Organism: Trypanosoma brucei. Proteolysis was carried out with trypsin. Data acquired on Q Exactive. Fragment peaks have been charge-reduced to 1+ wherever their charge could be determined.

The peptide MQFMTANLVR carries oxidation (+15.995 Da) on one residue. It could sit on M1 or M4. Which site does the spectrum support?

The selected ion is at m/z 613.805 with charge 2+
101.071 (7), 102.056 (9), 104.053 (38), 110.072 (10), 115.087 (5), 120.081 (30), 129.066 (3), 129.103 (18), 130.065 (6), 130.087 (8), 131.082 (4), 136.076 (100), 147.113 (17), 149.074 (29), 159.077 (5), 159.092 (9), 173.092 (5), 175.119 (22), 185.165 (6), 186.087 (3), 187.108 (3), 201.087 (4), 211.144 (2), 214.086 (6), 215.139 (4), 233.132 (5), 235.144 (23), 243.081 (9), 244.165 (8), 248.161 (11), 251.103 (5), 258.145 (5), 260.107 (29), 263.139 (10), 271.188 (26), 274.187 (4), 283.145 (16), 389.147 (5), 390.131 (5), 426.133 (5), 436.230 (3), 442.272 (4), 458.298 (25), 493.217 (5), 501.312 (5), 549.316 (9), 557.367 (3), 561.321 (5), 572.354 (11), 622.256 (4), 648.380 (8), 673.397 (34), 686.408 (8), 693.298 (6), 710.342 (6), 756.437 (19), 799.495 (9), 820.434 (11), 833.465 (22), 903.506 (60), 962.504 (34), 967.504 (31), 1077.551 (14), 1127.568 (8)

Localized to M4: MQFM[Oxidation]TANLVR. The modification must be on M4, not on M1, to fit b2 at 260.107, y7 at 820.434 and y8 at 967.504.

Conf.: 99%
Peak labels:
imm. Q	101.07
imm. M	104.05
imm. F	120.08
y1	175.12
b2-NH3	243.08
b2	260.11
y2	274.19
y4	501.31
y5	572.35
y6	673.40
y7-CH4SO	756.44
y7	820.43
y8-CH4SO	903.51
y8	967.50
y9-H2O	1077.55